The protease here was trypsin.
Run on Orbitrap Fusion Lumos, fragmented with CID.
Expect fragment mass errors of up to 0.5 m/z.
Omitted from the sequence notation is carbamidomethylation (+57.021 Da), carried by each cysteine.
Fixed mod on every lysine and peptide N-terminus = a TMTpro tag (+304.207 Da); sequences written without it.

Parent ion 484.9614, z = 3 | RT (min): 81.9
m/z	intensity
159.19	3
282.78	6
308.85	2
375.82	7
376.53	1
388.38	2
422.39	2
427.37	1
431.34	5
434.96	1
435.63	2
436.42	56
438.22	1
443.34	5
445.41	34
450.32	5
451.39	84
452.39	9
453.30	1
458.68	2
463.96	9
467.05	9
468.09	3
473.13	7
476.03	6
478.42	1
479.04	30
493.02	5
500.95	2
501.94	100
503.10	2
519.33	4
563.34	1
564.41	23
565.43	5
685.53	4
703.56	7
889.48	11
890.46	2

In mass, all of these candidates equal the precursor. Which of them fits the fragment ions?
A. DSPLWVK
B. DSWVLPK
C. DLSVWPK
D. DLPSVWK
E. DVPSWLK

Answer: E
Matched b and y fragment ions: 1 for A, 1 for B, 1 for C, 1 for D and 8 for E.

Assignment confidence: 98%
Matched peaks: 451.39 y1 | 564.41 y2 | 282.78 y2++ | 375.82 y3++ | 519.33 b2 | 703.56 b4 | 889.48 b5 | 445.41 b5++ | 501.94 b6++ | 436.42 b5-H2O++ | 493.02 b6-H2O++ | 479.04 parent-H2O+++ | 159.19 imm(W) | 452.39 y1 M+1 | 565.43 y2 M+1 | 890.46 b5 M+1